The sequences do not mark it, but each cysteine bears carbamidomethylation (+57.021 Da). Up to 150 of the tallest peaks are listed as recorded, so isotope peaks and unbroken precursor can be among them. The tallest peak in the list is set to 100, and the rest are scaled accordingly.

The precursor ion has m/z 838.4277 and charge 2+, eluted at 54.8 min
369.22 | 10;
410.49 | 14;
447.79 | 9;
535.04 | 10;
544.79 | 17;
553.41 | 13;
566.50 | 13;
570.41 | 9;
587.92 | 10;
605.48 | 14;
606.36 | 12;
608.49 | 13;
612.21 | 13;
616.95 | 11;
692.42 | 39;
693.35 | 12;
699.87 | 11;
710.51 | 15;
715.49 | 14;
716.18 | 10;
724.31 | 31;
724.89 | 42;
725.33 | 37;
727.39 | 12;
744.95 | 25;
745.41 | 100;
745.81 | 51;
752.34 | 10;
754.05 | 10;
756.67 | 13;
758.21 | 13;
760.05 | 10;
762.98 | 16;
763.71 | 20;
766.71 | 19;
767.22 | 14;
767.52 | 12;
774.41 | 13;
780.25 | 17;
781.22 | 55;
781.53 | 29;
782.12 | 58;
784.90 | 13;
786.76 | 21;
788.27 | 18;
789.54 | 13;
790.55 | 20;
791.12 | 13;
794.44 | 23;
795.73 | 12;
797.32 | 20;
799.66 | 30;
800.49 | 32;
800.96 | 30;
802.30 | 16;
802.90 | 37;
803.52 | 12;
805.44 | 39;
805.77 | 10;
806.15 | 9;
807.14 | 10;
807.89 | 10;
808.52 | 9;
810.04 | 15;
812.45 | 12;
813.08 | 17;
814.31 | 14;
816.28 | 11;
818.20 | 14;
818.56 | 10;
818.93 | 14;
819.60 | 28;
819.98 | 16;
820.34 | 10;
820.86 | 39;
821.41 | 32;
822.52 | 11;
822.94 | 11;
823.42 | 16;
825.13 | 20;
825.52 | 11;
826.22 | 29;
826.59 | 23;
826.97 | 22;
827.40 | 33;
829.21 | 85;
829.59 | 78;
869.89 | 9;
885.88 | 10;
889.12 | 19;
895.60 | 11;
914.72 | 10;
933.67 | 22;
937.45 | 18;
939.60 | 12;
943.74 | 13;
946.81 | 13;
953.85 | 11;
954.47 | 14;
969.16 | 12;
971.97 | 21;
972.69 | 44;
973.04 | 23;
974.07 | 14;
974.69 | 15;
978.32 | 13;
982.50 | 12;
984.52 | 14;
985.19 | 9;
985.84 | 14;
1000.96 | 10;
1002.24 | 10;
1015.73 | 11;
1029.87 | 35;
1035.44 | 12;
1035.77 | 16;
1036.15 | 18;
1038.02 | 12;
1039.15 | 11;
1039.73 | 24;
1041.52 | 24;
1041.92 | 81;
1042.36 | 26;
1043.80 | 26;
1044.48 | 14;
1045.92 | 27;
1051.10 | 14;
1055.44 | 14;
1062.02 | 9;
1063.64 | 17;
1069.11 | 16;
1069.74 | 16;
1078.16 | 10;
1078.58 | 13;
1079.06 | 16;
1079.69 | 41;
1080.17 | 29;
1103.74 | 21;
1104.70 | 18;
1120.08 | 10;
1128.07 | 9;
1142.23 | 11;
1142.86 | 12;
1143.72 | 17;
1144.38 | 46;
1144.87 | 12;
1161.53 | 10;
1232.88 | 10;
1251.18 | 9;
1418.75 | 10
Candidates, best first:
1. ADAGEEGLKLSPWFR (0.98)
Modifications: none
Elemental formula: C76H114N20O23
Theoretical neutral mass: 1674.8366 Da
Precursor mass error: +2.6 ppm
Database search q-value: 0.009
Measured neutral mass: 1674.841 Da
Residues whose order the peaks leave open: G4-E6, G7-L8, P12-R15
What each peak is: y_4 (605.48), y_5 (692.42), y_6 (805.44), y_7 (933.67), y_9 (1103.74), y_12 (1418.75), y_13(2+) (745.41), y_14(2+) (802.90), b_10 (984.52), b_7-H2O (612.21), b_8-H2O (725.33), precursor-H2O(2+) (829.21), y_5+i (693.35), y_9+i (1104.70)

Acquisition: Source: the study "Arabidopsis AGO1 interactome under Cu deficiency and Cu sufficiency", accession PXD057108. The sample was sourced from Arabidopsis thaliana. Sample conditions: strain: Col-0; material: seedlings; time: 12 days growth; extract: Strep-Tactin affinity purification of TST-AGO1 complexes. For digestion, trypsin was used. Data were collected with CID fragmentation on Orbitrap Fusion. Fragment masses are of low resolution, good to about 0.5 m/z.